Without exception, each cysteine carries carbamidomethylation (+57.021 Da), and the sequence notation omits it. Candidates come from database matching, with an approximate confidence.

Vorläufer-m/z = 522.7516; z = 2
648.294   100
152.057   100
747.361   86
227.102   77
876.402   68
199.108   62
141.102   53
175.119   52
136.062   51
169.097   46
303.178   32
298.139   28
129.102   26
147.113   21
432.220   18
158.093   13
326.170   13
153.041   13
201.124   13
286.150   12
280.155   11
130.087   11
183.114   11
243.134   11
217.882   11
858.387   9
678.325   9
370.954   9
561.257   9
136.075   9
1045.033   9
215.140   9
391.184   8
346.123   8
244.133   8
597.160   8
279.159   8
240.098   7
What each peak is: y1 at 175.119, y2 at 303.178, y3 at 432.220, y4 at 561.257, y5 at 648.294, y6 at 747.361, y7 at 876.402, b2 at 169.097, b3 at 298.139, y1-NH3 at 158.093, y2-NH3 at 286.150, y7-H2O at 858.387, a2 at 141.102, internal PE-CO at 199.108, internal PE at 227.102, internal PEV at 326.170, internal SEE at 346.123
Plausible peptides:
  APEVSEEQR, 0.99
Modifications: none
Formula: C42H69N13O18
Precursor error: +0.3 ppm
Matched intensity: 65%
Backbone bonds with an ion: 7 of 8
Source protein: Dual-specificity RNA methyltransferase RlmN (rlmN, B4EZT6)
Position in protein: 88-96
Protein's organism: Proteus mirabilis
Observed mass: 1043.489 Da

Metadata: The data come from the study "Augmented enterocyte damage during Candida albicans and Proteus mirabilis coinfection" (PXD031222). The study's record names Candida albicans and Proteus mirabilis HI4320. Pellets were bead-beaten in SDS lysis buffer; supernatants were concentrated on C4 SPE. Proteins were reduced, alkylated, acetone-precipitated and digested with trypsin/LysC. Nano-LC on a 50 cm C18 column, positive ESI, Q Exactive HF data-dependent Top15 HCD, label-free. Experimental condition: strain: HI4320; medium: KBM cell culture medium; treatment: none (unconditioned medium); time: 5 h. Digestion of the proteins employed trypsin. Spectra were acquired on Q Exactive HF.